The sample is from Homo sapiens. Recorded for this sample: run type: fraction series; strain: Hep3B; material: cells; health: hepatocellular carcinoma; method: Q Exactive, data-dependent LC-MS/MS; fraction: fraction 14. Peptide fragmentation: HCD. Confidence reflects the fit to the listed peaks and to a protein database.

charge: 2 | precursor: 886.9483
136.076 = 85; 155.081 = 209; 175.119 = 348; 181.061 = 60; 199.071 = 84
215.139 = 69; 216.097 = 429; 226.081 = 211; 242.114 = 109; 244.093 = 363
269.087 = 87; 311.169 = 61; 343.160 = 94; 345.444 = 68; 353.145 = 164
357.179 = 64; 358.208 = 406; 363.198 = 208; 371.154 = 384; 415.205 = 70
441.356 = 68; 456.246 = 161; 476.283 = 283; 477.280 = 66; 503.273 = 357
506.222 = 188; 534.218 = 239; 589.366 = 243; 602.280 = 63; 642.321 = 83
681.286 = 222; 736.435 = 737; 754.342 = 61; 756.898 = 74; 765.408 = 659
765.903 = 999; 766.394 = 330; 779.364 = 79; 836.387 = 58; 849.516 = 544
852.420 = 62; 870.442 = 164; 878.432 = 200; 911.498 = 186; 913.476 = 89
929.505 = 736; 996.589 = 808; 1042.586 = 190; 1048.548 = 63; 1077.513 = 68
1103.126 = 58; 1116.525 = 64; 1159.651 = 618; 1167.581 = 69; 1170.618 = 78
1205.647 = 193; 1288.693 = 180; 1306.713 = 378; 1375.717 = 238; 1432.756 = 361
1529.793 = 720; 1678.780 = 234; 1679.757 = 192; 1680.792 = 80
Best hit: NEPGSQ[Deamidated]YFIFLLSTR 0.99
Monoisotopic mass: 1771.8781 Da; Precursor mass error: +2.2 ppm; Bonds covered: 12 of 14; Measured neutral mass: 1771.882 Da; Residues whose order the peaks leave open: N1-E2, S13-T14
Assigned peaks:
imm(Y): 136.08
internal-PG: 155.08
y1: 175.12
a2: 216.10
b2-H2O: 226.08
internal-PGS: 242.11
b2: 244.09
y3: 363.20
internal-EPGS: 371.15
y4: 476.28
internal-PGSQ[Deamidated]Y: 534.22
y5: 589.37
internal-PGSQ[Deamidated]YF: 681.29
y6: 736.44
y13-NH3++: 756.90
y13++: 765.41
y13++ M+1: 765.90
y7: 849.52
precursor-NH3++: 878.43
y8: 996.59
y9: 1159.65
y10: 1288.69
y11: 1375.72
y12: 1432.76
y13: 1529.79